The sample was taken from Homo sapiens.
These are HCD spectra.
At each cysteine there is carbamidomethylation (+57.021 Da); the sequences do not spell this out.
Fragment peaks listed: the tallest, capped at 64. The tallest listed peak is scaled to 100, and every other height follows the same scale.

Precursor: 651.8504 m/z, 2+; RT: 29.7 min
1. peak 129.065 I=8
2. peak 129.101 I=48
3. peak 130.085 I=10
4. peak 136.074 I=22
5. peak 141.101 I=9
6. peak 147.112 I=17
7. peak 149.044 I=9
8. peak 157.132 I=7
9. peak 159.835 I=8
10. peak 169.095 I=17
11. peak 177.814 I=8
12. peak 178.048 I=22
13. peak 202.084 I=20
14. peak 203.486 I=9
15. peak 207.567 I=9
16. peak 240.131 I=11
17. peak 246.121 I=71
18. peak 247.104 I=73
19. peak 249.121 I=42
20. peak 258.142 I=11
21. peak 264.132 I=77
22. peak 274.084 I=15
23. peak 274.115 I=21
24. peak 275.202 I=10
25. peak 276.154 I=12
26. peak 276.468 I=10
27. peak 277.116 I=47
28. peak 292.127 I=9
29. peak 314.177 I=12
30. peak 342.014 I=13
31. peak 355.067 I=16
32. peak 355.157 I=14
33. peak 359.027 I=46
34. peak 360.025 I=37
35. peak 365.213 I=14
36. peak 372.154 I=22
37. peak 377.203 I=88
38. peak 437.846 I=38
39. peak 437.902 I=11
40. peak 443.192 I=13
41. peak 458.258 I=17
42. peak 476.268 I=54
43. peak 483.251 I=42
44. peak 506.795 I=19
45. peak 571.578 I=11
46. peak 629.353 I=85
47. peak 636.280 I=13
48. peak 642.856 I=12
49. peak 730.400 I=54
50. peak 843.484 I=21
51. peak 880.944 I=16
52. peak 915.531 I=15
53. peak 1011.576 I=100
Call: QYPALTPEQKK (secure, 99%)
PTMs: none
Monoisotopic mass: 1301.6980 Da
Precursor error: -9.0 ppm
Share of listed intensity explained: 40%
Bonds covered: 6 of 10
From protein: Fructose-bisphosphate aldolase A (ALDOA, P04075)
Location: 4-14
Observed mass: 1301.686 Da
Peak identities:
* 129.10 = y1-H2O
* 130.09 = y1-NH3
* 136.07 = Imm-Y
* 147.11 = y1
* 264.13 = a2
* 274.12 = b2-H2O
* 275.20 = y2
* 292.13 = b2
* 355.16 = int PEQ
* 372.15 = b3-NH3
* 443.19 = b4-NH3
* 483.25 = int PEQK
* 629.35 = y5
* 730.40 = y6
* 843.48 = y7
* 1011.58 = y9